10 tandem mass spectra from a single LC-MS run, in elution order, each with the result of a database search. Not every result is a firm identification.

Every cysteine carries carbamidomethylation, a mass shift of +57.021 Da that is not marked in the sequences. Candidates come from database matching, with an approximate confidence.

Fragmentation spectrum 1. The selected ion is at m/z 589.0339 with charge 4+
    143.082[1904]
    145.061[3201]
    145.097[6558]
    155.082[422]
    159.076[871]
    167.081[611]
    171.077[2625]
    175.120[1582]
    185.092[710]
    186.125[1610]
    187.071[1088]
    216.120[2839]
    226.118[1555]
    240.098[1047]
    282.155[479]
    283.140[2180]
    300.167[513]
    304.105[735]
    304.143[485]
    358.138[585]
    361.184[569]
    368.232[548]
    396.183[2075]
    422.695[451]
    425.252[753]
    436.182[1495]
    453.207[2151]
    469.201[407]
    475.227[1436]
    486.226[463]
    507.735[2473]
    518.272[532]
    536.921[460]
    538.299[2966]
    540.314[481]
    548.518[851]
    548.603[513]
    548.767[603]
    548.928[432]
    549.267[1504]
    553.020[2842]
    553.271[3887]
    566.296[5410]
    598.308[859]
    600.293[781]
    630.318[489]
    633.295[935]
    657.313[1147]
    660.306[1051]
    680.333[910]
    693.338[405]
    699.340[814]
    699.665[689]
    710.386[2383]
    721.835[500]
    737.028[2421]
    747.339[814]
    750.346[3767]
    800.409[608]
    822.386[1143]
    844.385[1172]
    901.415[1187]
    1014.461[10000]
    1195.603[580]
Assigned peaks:
145.061  b2
175.120  y1
240.098  b3-H2O
300.167  int NGK
358.138  int GENG
361.184  y3
422.695  y8^2+
469.201  int P[+15.9949]GP[+15.9949]QG
475.227  y4
507.735  y10^2+
540.314  int P[+15.9949]QGIK
553.020  y22^4+
553.271  y22^4+ M+1
600.293  y12^2+
657.313  y13^2+
660.306  y6
680.333  y20^3+
699.340  y21^3+
721.835  y14^2+
737.028  y22^3+
747.339  y7
750.346  y15^2+
844.385  y8
901.415  y9
1014.461  y10
Best hit: GSP[+15.9949]GP[+15.9949]QGIKGENGKP[+15.9949]GPSGQNGER
Estimated probability: 0.65
Alternative assignments: another sequence or form (prob. 0.35)

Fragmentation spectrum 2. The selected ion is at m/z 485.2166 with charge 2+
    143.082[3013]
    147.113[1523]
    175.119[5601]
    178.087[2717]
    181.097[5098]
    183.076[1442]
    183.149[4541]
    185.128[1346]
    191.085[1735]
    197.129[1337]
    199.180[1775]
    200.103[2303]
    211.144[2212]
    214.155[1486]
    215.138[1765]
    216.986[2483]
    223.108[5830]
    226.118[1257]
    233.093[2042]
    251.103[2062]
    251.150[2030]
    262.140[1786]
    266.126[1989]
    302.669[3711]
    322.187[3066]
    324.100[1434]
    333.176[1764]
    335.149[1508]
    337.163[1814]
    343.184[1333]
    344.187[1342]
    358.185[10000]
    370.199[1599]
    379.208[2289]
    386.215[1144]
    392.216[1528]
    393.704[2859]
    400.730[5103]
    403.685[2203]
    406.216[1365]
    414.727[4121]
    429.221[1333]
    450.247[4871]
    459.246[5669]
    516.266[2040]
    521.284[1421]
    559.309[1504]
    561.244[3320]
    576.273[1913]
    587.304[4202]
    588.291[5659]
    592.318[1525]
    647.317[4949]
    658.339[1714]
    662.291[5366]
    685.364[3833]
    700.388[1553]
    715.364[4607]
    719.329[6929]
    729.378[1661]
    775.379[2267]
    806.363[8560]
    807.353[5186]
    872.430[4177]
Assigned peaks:
175.119  y1
223.108  a2
233.093  b2-H2O
251.103  b2
322.187  y2
403.685  y6^2+
459.246  y3
588.291  y4
719.329  y5
806.363  y6
Best hit: YSMEHFR
Estimated probability: 0.99

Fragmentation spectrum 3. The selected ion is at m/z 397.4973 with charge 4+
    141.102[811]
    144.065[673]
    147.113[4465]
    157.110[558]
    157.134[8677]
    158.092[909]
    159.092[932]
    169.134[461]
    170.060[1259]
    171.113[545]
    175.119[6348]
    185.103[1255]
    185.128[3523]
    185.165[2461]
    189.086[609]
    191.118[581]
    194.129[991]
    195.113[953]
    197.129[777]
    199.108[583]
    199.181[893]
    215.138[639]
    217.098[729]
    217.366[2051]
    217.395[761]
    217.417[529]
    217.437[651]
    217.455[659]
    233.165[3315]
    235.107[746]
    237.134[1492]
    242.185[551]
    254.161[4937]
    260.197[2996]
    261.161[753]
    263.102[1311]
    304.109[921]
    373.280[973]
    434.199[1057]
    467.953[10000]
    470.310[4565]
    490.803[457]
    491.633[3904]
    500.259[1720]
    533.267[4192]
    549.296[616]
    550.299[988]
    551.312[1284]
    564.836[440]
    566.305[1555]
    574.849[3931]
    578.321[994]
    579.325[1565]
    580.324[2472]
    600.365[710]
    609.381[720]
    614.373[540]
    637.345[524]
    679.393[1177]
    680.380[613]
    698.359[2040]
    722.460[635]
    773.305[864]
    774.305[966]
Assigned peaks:
157.110  y1-H2O
157.134  a2
158.092  y1-NH3
175.119  y1
185.128  b2
467.953  y13^3+
470.310  y4
490.803  y9^2+
491.633  y14^3+
566.305  int PRPASG
574.849  y11^2+
609.381  y5-NH3
722.460  y6-NH3
Best hit: IAPRPASGPLRPVVR with an M+1 precursor
Estimated probability: 0.80
Alternative assignments: another sequence or form (prob. 0.20)

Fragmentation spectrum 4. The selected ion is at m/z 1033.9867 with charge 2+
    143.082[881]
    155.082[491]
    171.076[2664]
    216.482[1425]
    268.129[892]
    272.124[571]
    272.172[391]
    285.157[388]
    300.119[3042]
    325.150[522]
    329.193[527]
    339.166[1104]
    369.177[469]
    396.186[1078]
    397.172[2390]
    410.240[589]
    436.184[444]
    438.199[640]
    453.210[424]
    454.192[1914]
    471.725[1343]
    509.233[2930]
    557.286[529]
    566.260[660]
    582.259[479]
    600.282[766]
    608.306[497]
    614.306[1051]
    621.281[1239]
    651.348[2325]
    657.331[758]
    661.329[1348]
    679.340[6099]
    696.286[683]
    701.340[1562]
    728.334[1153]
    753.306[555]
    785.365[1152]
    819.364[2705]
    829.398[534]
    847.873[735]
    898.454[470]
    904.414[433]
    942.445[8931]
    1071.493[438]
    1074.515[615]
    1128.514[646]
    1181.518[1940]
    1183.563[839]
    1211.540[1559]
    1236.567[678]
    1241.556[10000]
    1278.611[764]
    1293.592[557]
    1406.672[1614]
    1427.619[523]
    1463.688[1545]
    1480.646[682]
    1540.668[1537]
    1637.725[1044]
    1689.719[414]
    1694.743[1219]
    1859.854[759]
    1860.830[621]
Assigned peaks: no assignments
Best hit: no confident match

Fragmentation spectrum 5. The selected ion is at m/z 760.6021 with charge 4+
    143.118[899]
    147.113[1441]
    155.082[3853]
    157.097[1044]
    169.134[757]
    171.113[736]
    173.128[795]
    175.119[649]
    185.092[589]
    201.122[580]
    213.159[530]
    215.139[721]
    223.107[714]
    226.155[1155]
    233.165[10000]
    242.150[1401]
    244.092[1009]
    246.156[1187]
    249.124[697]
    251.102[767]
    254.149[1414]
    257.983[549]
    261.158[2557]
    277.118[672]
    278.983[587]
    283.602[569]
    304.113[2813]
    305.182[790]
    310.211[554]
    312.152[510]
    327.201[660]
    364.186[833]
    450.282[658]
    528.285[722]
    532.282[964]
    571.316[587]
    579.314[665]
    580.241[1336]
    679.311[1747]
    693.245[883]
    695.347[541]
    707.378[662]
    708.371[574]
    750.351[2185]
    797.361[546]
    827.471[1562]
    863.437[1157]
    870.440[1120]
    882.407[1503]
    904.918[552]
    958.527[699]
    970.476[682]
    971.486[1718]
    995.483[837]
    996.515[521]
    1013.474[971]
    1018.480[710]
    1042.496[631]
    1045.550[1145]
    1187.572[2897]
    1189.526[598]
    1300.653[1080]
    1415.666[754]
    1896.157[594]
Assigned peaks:
147.113  y1
233.165  a2
261.158  b2
364.186  int SYL
450.282  y3
579.314  y4
707.378  y5
870.440  y6
971.486  y7
1187.572  y9
1300.653  y10
Best hit: LFEGENEHLSSMNSYLSETYQEFRK with an M+1 precursor
Estimated probability: 0.90

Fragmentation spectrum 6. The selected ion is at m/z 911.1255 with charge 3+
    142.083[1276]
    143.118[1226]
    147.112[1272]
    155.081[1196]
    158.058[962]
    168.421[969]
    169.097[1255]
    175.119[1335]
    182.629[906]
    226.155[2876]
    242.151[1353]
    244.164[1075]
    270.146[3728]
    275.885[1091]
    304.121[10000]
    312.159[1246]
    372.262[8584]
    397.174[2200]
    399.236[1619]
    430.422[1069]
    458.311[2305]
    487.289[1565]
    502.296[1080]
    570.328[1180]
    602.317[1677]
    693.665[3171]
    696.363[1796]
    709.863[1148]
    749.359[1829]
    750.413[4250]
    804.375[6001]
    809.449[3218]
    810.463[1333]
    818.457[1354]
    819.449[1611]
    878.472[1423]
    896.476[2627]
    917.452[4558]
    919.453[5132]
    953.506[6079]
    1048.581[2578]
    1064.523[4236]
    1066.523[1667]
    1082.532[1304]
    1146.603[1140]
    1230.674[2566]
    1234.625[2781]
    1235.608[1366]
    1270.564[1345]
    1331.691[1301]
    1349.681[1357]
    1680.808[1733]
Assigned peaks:
147.112  y1
155.081  int GP
226.155  int PK
372.262  y3
397.174  int PPSD
399.236  b3
487.289  y4
602.317  y5
696.363  b6
804.375  y7
809.449  b7
878.472  b8-H2O
896.476  b8
917.452  y8
953.506  b9
1064.523  y9
1234.625  b12
1349.681  b13
1680.808  y15
Best hit: ERIPEALSGPPSDFGLFLSDDDPKK with an M+1 precursor
Estimated probability: 0.99

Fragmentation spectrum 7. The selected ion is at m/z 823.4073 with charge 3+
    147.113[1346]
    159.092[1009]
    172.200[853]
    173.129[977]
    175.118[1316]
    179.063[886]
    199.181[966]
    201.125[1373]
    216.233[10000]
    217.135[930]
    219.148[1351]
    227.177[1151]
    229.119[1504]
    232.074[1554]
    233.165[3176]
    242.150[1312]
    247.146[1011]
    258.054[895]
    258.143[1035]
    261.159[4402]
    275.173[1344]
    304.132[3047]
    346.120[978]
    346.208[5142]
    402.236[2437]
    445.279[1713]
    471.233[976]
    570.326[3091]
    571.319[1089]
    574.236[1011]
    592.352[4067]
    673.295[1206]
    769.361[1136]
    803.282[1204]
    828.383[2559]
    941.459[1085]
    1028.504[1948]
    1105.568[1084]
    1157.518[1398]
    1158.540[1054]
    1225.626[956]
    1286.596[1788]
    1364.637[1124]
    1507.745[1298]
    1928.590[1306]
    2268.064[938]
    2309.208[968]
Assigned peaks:
147.113  y1
232.074  b2
258.143  y2-NH3
275.173  y2
346.120  b3
346.208  y3
445.279  y4
574.236  b5
592.352  y5
673.295  b6
769.361  b7-NH3
1105.568  y10
1364.637  y13
Best hit: ACNLDVILGFDGSGDQNVFVAQK with an M+1 precursor
Estimated probability: 0.90

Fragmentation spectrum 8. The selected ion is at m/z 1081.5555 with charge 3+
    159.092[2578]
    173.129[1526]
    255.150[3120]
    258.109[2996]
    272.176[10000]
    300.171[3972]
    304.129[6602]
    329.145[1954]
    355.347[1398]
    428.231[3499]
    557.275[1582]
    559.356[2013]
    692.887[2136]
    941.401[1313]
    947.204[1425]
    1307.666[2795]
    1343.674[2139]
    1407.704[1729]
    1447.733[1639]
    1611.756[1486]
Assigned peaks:
159.092  Imm-W
258.109  int QE
272.176  a2
300.171  b2
329.145  int QEA
428.231  b3
557.275  b4
559.356  y5
1307.666  y24^2+
1407.704  y26^2+
Best hit: WIQEAETTVNVLADASQRENALQDTVLAR with an M+1 precursor
Estimated probability: 0.60
Alternative assignments: another sequence or form (prob. 0.40)

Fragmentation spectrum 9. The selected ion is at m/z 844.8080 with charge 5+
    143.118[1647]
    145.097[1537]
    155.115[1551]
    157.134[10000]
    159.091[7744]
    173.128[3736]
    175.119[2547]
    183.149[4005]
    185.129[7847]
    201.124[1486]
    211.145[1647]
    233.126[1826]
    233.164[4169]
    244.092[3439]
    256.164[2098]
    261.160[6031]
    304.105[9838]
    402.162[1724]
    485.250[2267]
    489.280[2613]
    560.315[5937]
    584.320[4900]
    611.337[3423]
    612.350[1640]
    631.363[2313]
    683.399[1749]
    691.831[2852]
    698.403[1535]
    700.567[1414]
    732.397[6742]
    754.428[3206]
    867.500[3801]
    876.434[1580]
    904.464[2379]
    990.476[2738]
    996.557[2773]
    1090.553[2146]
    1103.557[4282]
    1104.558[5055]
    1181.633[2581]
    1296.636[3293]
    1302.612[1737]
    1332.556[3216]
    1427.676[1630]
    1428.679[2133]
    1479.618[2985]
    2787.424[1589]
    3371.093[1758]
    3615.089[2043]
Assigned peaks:
157.134  a2
175.119  y1
185.129  b2
256.164  b3
402.162  int ASNE
489.280  y4
560.315  y5
631.363  y6
732.397  y7
1090.553  y10-NH3
1104.558  b21^2+
1302.612  b13
Best hit: AIASNEATTSDLQMAVLSFEKDDDHNGHIDFITAASNLR with an M+2 precursor
Estimated probability: 0.55
Alternative assignments: another sequence or form (prob. 0.45)

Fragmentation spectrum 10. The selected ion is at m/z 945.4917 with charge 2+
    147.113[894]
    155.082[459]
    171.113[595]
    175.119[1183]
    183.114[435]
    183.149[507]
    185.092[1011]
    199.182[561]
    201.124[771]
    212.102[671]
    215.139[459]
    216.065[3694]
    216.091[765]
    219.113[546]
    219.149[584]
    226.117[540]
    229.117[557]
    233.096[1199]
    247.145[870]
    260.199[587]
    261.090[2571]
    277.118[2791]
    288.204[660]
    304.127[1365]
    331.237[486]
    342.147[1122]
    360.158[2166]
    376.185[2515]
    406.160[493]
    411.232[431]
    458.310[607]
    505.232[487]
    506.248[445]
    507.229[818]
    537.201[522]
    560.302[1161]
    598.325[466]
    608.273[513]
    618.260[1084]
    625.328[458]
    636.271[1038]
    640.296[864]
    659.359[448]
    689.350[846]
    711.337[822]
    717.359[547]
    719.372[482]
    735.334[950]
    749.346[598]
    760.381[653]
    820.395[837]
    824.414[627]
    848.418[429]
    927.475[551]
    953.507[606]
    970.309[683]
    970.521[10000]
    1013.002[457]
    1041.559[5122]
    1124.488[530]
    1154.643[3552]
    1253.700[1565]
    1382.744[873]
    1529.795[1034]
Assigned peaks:
147.113  y1
201.124  int EV-CO
219.149  int VF-CO
229.117  int EV
233.096  a2
247.145  int VF
260.199  y2
261.090  b2
277.118  int FE
331.237  y3
342.147  b3-H2O
360.158  b3
376.185  int VFE
507.229  b4
560.302  y5
608.273  a5
618.260  b5-H2O
636.271  b5
640.296  int PLAEND
689.350  y6
735.334  b6
760.381  y7
848.418  b7
953.507  y9-NH3
970.521  y9
1041.559  y10
1154.643  y11
1253.700  y12
1382.744  y13
1529.795  y14
Best hit: EMVFEVLAPLAENDAIK with an M+1 precursor
Estimated probability: 0.99

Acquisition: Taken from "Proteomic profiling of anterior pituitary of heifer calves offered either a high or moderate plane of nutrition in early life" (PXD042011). Species of origin: Bos taurus. Experimental condition: material: anterior pituitary; time: 21 weeks of age. Digestion enzyme: trypsin. The spectra come from Q Exactive HF, and fragmentation was by HCD.